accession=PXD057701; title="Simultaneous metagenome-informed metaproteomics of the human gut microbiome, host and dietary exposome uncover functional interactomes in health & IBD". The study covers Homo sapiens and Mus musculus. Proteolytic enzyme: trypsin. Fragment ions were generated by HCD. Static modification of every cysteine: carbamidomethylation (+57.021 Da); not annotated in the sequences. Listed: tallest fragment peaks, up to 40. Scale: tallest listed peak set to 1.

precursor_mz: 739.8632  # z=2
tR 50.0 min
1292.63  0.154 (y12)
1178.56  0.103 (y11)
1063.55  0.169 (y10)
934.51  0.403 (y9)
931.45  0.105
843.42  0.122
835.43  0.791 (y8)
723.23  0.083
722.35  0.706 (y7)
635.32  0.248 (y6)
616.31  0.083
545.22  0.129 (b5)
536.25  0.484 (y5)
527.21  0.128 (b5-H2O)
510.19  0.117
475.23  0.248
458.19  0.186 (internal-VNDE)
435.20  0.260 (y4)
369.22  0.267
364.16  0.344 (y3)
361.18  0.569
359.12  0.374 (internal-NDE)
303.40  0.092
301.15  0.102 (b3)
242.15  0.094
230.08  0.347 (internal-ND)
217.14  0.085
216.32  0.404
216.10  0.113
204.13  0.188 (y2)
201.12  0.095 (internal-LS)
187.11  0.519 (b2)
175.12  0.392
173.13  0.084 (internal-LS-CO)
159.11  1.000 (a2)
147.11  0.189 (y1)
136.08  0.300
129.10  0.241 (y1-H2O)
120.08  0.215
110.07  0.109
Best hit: SVNDEVLSVTACGK
Estimated probability: 99%
Modified residues: only the fixed ones | Monoisotopic mass: 1477.7083 Da | Matched intensity: 68% | Bond coverage: 12 of 13 | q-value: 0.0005 | Protein match: Murinoglobulin-1 (Mug1, P28665) | Residues: 240-253 | Organism: Mus musculus | Observed mass: 1477.712 Da | Cleavage: one end was not made by the enzyme